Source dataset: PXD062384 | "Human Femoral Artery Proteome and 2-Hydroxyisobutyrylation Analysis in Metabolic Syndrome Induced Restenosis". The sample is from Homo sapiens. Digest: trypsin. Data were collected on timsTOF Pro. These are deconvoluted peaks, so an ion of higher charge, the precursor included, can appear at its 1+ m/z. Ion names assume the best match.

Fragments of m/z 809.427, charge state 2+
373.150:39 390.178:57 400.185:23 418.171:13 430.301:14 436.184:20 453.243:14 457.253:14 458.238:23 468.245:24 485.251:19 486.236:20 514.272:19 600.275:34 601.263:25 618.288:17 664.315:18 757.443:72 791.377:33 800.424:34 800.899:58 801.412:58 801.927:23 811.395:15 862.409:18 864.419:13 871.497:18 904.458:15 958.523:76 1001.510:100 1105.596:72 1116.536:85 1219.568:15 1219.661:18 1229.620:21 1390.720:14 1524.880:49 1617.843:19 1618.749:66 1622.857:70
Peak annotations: b4 400.185 | y4 430.301 | y7 757.443 | precursor-H2O 2+ 800.424 | precursor-NH3 2+ 800.899 | y8 871.497 | y9 958.523 | y10 1105.596 | y13 1390.720
Proposed peptide: QVGDIFSNPETVLAK
Reliability: 99%
Modified residues: none
Monoisotopic mass: 1616.8410 Da
Intensity explained: 28%
Backbone bonds with an ion: 7 of 14
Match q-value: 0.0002
Protein's organism: Homo sapiens
Neutral mass: 1616.839 Da
Stretches of unproven order: Q1-V2, G3-D4, P9-T11, V12-K15